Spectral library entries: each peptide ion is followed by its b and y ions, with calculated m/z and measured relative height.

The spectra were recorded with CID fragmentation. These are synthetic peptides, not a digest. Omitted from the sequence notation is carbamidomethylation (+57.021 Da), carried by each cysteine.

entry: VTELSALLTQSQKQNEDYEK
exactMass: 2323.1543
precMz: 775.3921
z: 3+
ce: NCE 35
m_z: [276.155, 277.626, 330.166, 342.148, 399.169, 439.219, 443.250, 527.246, 530.282, 554.246, 591.275, 601.319, 634.791, 683.288, 698.821, 700.393, 714.403, 749.344, 764.422, 797.331, 805.886, 821.444, 827.487, 862.429, 885.965, 897.947, 925.390, 928.535, 941.463, 943.479, 998.005, 1025.010, 1053.485, 1056.594, 1062.526, 1089.532, 1113.050, 1143.626, 1181.543, 1268.575, 1271.684, 1497.682]
I: [3, 1, 5, 1, 5, 8, 9, 11, 5, 7, 7, 9, 25, 8, 25, 8, 12, 94, 10, 6, 61, 3, 11, 69, 3, 37, 3, 6, 100, 6, 58, 6, 25, 7, 74, 3, 16, 3, 1, 3, 1, 1]
ann: ["y2", "y4(2+)", "b3", "y5(2+)", "y6(2+)", "y3", "b4", "y8(2+)", "b5", "y4", "y9(2+)", "b6", "y10(2+)", "y5", "y11(2+)", "b13(2+)", "b7", "y12(2+)", "b14(2+)", "y6", "y13(2+)", "b15(2+)", "b8", "y14(2+)", "b16(2+)", "y15(2+)", "y7", "b9", "y16(2+)", "b17(2+)", "y17(2+)", "b18(2+)", "y8", "b10", "y18(2+)", "b19(2+)", "y19(2+)", "b11", "y9", "y10", "b12", "y12"]

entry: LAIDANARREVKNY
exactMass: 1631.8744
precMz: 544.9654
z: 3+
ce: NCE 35
m_z: [185.128, 413.239, 484.277, 491.283, 523.287, 555.804, 610.828, 668.342, 669.357, 724.884, 726.408, 760.402]
I: [4, 1, 2, 4, 1, 2, 16, 18, 18, 100, 8, 38]
ann: ["b2", "b4", "b5", "b9(2+)", "y4", "b10(2+)", "y10(2+)", "y11(2+)", "b7", "y12(2+)", "b13(2+)", "y13(2+)"]

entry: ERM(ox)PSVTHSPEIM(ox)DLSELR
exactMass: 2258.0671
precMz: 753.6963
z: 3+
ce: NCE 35
m_z: [288.203, 409.197, 417.246, 433.186, 477.727, 504.278, 521.243, 530.239, 561.279, 569.769, 609.805, 617.362, 634.290, 653.321, 690.832, 716.340, 721.851, 732.389, 764.350, 772.375, 817.387, 821.909, 878.406, 879.424, 913.951, 954.446, 986.443, 987.469, 992.508, 1041.478, 1042.985, 1065.520, 1121.551, 1218.604, 1305.635]
I: [9, 2, 2, 7, 5, 10, 26, 1, 1, 1, 15, 12, 8, 13, 7, 7, 20, 100, 2, 2, 7, 5, 15, 7, 26, 12, 16, 4, 6, 11, 6, 2, 3, 25, 7]
ann: ["y2", "b7(2+)", "y3", "b3", "b8(2+)", "y4", "b9(2+)", "b4", "y9(2+)", "b10(2+)", "y10(2+)", "y5", "b11(2+)", "y11(2+)", "b12(2+)", "b6", "y12(2+)", "y6", "b13(2+)", "y13(2+)", "b7", "y14(2+)", "b15(2+)", "y7", "y16(2+)", "b8", "b17(2+)", "y17(2+)", "y8", "b9", "b18(2+)", "y18(2+)", "y9", "y10", "y11"]

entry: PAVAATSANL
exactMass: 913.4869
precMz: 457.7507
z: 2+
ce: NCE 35
m_z: [132.102, 169.097, 246.145, 268.166, 317.182, 339.203, 404.214, 410.240, 505.262, 511.287, 576.299, 598.320, 647.336, 669.357, 783.400]
I: [2, 2, 13, 7, 4, 3, 93, 29, 20, 100, 2, 6, 12, 7, 18]
ann: ["y1", "b2", "y2", "b3", "y3", "b4", "y4", "b5", "y5", "b6", "y6", "b7", "y7", "b8", "b9"]

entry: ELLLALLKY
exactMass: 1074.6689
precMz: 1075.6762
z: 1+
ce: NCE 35
m_z: [310.176, 356.218, 423.260, 469.302, 536.344, 540.339, 607.381, 653.423, 720.465, 766.507, 833.549, 894.602, 946.634]
I: [2, 8, 10, 6, 7, 54, 7, 100, 6, 48, 5, 20, 2]
ann: ["y2", "b3", "y3", "b4", "y4", "b5", "y5", "b6", "y6", "b7", "y7", "b8", "y8"]

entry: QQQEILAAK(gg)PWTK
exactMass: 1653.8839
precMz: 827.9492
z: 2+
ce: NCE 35
m_z: [248.160, 385.183, 434.240, 514.226, 531.293, 611.333, 627.310, 699.891, 704.373, 740.394, 754.896, 763.920, 773.430, 811.431, 844.468, 882.468, 915.505, 1028.589, 1124.606, 1141.673, 1270.715, 1398.774, 1407.738, 1508.786]
I: [1, 5, 3, 3, 100, 8, 10, 4, 1, 10, 7, 4, 54, 11, 42, 11, 52, 47, 25, 12, 5, 6, 1, 2]
ann: ["y2", "b3", "y3", "b4", "y4", "b10(2+)", "b5", "y11(2+)", "b11(2+)", "b6", "b12(2+)", "y12(2+)", "y5", "b7", "y6", "b8", "y7", "y8", "b9", "y9", "y10", "y11", "b11", "b12"]